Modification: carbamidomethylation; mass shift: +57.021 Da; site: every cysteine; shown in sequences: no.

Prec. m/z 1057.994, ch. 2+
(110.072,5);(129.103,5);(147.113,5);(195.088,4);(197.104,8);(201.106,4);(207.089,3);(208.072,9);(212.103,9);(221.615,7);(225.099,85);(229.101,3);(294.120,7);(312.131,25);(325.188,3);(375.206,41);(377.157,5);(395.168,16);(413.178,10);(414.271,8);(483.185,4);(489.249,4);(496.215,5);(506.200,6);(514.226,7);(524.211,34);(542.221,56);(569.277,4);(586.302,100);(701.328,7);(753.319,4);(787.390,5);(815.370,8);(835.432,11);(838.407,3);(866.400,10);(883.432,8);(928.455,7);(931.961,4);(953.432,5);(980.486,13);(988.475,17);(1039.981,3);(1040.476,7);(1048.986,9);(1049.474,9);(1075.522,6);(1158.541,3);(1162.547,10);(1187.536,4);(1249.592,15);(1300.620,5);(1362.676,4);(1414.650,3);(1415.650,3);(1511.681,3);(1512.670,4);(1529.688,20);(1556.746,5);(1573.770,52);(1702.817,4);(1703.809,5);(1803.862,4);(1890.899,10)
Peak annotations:
ion	m/z
immonium H	110.072
y1-H2O	129.103
y1	147.113
a2	197.104
int. PM-CO	201.106
b2-H2O	207.089
int. PN	212.103
b2	225.099
int. PM	229.101
b3-H2O	294.120
b3	312.131
int. PNL	325.188
y3	375.206
b4-H2O	395.168
b4	413.178
y4	489.249
a5	514.226
b5-H2O	524.211
b5	542.221
y5-NH3	569.277
y5	586.302
y6	701.328
b7	753.319
y14 2+	787.390
y7	815.370
a8	838.407
b8	866.400
y8	928.455
b9	953.432
prec-H2O 2+	1048.986
prec-NH3 2+	1049.474
y9	1075.522
y10	1162.547
b11	1187.536
y11	1249.592
b12	1300.620
y12	1362.676
b13	1414.650
b13 isotope	1415.650
b14-H2O	1511.681
b14-NH3	1512.670
b14	1529.688
y14-NH3	1556.746
y14	1573.770
y15	1702.817
y15 isotope	1703.809
y16	1803.862
y17	1890.899
Proposed sequence: SHSTEPNLSSFLNDPNPMK
Match confidence: very strong, 99%
Other possibilities: none close
Formula: C90H139N25O32S; Theoretical neutral mass: 2113.9739 Da; Share of listed intensity explained: 85%; Bond coverage: 15 of 18; Protein: LIM and calponin homology domains-containing protein 1 (LIMCH1, Q9UPQ0)

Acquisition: The sample derives from Homo sapiens. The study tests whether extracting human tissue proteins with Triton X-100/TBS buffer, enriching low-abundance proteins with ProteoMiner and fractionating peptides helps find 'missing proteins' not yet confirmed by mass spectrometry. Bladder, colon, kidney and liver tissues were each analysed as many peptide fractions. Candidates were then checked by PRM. Conditions of this sample: material: kidney tissue; method: LC-MS/MS, Q Exactive HF. Proteins were cut into peptides with trypsin. Fragmentation | HCD.